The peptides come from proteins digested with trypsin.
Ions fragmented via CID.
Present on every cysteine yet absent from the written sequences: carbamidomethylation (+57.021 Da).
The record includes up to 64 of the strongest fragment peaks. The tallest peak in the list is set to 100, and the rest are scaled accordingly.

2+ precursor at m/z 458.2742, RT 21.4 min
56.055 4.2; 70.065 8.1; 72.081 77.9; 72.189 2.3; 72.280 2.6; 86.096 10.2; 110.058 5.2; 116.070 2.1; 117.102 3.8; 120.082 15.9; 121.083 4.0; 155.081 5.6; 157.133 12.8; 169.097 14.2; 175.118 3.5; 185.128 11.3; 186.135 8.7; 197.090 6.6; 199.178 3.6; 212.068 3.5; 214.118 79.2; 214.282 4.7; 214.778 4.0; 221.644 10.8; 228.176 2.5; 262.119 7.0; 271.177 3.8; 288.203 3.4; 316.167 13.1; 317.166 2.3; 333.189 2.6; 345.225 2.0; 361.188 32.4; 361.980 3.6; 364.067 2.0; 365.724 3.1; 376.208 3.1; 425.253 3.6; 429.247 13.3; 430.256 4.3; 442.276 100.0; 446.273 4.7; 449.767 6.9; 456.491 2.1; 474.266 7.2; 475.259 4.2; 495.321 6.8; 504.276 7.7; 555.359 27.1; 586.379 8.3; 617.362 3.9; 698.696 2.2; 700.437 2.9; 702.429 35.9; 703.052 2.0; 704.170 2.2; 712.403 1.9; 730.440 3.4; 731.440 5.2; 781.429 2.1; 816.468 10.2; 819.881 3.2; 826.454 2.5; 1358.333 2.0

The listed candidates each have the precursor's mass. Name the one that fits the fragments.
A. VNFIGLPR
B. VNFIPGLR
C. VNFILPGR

(B)
b and y ions matched: 9 for A, 11 for B and 9 for C.

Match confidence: 99%
Fragment matches: [(442.276, "y4"), (214.118, "b2"), (72.081, "V immonium"), (702.429, "y6"), (361.188, "b3"), (555.359, "y5"), (120.082, "F immonium"), (221.644, "y4^2"), (86.096, "L/I immonium"), (816.468, "y7"), (70.065, "P immonium"), (474.266, "b4"), (262.119, "NF internal"), (449.767, "precursor-NH3^2"), (197.090, "b2-NH3"), (155.081, "PG internal"), (446.273, "a4"), (271.177, "y2-NH3"), (425.253, "y4-NH3"), (175.118, "y1"), (288.203, "y2"), (333.189, "a3"), (345.225, "y3")]